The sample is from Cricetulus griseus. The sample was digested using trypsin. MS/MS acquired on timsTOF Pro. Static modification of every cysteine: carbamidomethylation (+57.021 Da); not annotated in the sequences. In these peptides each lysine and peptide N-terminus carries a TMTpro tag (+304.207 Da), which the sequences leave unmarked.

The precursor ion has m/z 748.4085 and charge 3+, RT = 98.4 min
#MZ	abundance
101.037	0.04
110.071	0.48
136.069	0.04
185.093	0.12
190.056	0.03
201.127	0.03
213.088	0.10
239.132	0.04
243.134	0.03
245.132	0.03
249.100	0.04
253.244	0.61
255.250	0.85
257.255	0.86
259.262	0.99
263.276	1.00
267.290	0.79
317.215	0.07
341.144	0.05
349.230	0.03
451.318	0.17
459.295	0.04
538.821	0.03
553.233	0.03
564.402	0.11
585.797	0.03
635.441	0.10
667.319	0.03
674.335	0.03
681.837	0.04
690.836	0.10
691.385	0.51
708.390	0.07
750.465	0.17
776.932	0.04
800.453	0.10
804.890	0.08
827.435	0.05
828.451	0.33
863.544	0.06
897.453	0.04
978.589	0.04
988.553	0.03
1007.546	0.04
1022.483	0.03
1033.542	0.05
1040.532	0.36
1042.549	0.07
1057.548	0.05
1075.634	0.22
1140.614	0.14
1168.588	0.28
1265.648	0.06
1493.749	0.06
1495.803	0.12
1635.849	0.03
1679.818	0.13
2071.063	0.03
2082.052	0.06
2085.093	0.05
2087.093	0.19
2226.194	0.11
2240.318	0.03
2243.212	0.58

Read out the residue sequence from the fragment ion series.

Precursor m/z 748.4085 at 3+ works out to 2242.204 Da neutral mass.

Start at 19.018 (water plus a proton) and follow the y series from the C-terminus:
y1 451.318: +432.300 = K(+304.21)
y2 564.402: +113.084 = L/I
y3 635.441: +71.039 = A
y4 750.465: +115.024 = D
y5 863.544: +113.079 = L/I
y6 978.589: +115.045 = D
y7 1075.634: +97.045 = P
The whole peptide (MH+) lies 1167.58 above the last y ion, matching a stretch that the mass alone does not identify

With a proton (1.007) as the starting point, the b ladder from the N-terminus reads:
b 691.385: +690.378 = a stretch that the mass alone does not identify
b 828.451: +137.066 = H
b 1040.532: +212.081 = perhaps D + P (order unknown)
b 1168.588: +128.056 = Q
b 1265.648: +97.060 = P
b 1493.749: +228.101 = perhaps D + L/I, or E + V, or M + P, or N + N (order unknown)
b 1679.818: +186.069 = perhaps W, or A + D, or E + G (order unknown)
The gap from the last b ion to the whole peptide (MH+, less water) is 545.38, which corresponds to perhaps K(+304.21) + L/I (order unknown)

Combined: [690.378]H[212.081]QPDLDALK. These steps give only the mass of each gap. L is written for L/I.

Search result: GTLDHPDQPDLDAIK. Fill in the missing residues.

690.378 Da is [TMTpro]-GTLD, whose residues add up to 690.387.
212.081 Da is PD, whose residues add up to 212.080.
The peptide's calculated mass is 2242.209 Da.

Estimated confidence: 0.99
Peak identities:
immonium H 110.071
internal-PDQ 341.144
y1 451.318
y2 564.402
y3 635.441
b10-18^2 681.837
b10^2 690.836
b4 691.385
y10^2 708.390
y4 750.465
a5 800.453
b12^2 804.890
b5 828.451
y5 863.544
y6 978.589
b7 1040.532
y7 1075.634
b8 1168.588
b9 1265.648
b11 1493.749
b13 1679.818
prec 2243.212